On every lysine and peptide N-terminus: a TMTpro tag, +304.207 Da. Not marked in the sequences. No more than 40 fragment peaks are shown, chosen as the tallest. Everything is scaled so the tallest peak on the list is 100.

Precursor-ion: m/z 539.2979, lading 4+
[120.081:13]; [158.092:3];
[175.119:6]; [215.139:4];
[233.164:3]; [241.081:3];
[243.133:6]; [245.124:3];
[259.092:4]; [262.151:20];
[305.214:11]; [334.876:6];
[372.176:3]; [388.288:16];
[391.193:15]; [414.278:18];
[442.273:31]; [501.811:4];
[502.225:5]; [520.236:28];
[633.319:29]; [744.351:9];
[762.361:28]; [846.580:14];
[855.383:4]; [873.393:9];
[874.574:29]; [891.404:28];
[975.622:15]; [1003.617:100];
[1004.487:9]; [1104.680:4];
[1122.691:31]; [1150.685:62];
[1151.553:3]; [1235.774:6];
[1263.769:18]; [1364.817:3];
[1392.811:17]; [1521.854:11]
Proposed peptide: HKEFLEELEESR
ID confidence: secure
Calculated mass: 2153.1614 Da | Precursor mass error: +0.5 ppm | Share of listed intensity explained: 94% | Backbone bonds with an ion: 11 of 11 | Source protein: Spectrin beta chain, erythrocytic (Sptb, P15508) | Protein positions: 777-788 | Taxon: Mus musculus | Measured neutral mass: 2153.162 Da
Annotated peaks: 120.081 is F immonium | 158.092 is y1-17 | 175.119 is y1 | 215.139 is internal LE-28 | 241.081 is internal EE-18 | 243.133 is internal LE | 245.124 is y2-17 | 259.092 is internal EE | 262.151 is y2 | 305.214 is whole tag | 372.176 is internal LEE | 391.193 is y3 | 414.278 is a1 | 442.273 is b1 | 502.225 is y4-18 | 520.236 is y4 | 633.319 is y5 | 744.351 is y6-18 | 762.361 is y6 | 846.580 is a2 | 873.393 is y7-18 | 874.574 is b2 | 891.404 is y7 | 975.622 is a3 | 1003.617 is b3 | 1004.487 is y8 | 1122.691 is a4 | 1150.685 is b4 | 1151.553 is y9 | 1235.774 is a5 | 1263.769 is b5 | 1364.817 is a6 | 1392.811 is b6 | 1521.854 is b7

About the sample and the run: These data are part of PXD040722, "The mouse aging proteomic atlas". Source species: Mus musculus. Recorded for this sample: strain: C57BL/6J; genotype: wild type; mixed in run: ages 6, 15, 24 and 30 months. Digestion enzyme: trypsin. Measured on Orbitrap Fusion Lumos.